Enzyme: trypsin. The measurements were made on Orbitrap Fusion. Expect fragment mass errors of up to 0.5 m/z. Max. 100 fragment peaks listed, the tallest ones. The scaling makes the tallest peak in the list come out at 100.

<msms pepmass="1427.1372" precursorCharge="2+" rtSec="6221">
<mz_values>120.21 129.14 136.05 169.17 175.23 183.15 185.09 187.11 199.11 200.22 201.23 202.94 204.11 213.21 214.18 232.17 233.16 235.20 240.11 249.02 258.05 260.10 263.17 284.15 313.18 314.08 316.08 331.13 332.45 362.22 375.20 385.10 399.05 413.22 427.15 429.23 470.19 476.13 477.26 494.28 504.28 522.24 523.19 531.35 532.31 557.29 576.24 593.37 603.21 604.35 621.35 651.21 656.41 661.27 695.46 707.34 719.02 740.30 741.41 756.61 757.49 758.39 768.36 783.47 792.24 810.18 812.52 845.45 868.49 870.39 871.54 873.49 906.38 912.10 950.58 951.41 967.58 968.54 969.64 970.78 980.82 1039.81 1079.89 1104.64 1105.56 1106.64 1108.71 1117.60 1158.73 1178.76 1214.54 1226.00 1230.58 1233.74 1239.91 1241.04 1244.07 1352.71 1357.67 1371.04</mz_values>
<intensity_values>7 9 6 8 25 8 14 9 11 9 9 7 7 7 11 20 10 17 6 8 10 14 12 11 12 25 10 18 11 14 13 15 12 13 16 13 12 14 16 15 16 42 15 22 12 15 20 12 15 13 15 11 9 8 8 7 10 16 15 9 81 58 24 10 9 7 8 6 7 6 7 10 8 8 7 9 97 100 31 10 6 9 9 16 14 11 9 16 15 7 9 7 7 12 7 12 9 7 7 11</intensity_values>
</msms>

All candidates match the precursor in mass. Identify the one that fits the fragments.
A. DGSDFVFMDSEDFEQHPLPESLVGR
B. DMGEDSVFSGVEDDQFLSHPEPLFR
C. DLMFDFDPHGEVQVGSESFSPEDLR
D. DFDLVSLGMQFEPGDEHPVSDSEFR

A, i.e. DGSDFVFMDSEDFEQHPLPESLVGR. Matched b and y ion counts: 16 for A, 6 for B, 6 for C and 5 for D.

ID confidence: 99%
Peaks accounted for:
967.58,y9
757.49,y7
522.24,b5
175.23,y1
768.36,b7
531.35,y5
232.17,y2 or a3
331.13,y3
504.28,b5-H2O
1104.64,y10
523.19,b5 M+1
621.35,b6
603.21,b6-H2O
494.28,a5
260.10,b3
375.20,b4
313.18,y3-H2O
593.37,a6
214.18,y2-H2O
812.52,y14++
1230.58,b11
871.54,a8
950.58,y9-NH3
120.21,immonium F
870.39,y8